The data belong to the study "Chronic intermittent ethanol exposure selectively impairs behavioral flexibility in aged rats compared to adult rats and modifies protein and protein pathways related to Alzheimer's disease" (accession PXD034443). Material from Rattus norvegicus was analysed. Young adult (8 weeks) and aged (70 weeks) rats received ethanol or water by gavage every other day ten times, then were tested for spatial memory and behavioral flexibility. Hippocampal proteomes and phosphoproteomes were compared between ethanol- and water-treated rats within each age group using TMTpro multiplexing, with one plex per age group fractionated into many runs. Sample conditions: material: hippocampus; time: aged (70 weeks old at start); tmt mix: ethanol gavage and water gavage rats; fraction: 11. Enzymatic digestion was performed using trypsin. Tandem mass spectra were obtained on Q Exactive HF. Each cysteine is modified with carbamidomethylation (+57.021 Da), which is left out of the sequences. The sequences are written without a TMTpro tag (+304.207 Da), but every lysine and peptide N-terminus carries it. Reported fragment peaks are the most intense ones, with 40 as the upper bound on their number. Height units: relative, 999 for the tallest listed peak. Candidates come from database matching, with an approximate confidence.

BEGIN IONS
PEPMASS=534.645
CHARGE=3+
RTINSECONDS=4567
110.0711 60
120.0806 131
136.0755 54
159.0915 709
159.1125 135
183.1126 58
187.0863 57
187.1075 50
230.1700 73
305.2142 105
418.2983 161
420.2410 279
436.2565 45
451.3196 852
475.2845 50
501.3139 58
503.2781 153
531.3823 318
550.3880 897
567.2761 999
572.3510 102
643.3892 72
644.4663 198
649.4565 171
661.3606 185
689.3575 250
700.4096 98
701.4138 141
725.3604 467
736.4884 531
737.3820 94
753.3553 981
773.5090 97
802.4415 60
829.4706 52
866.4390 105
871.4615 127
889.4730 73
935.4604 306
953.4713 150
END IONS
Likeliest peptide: DM[Oxidation]WLSVVK
Confidence: 99%
Modified residues: oxidation on M2
Chemical formula: C61[13C]14H122N12[15N]4O19S
Explained intensity: 77%
Species: Rattus norvegicus
Precursor neutral mass: 1600.913 Da
Residues whose order the peaks leave open: none
Ions assigned: 159.0915 [imm. W], 159.1125 [internal SV-28], 187.1075 [internal SV], 305.2142 [whole tag], 420.2410 [b1], 451.3196 [y1], 503.2781 [b2-64], 550.3880 [y2], 567.2761 [b2], 649.4565 [y3], 689.3575 [b3-64], 725.3604 [a3], 736.4884 [y4], 753.3553 [b3], 802.4415 [b4-64], 866.4390 [b4], 889.4730 [b5-64], 935.4604 [b5-18], 953.4713 [b5]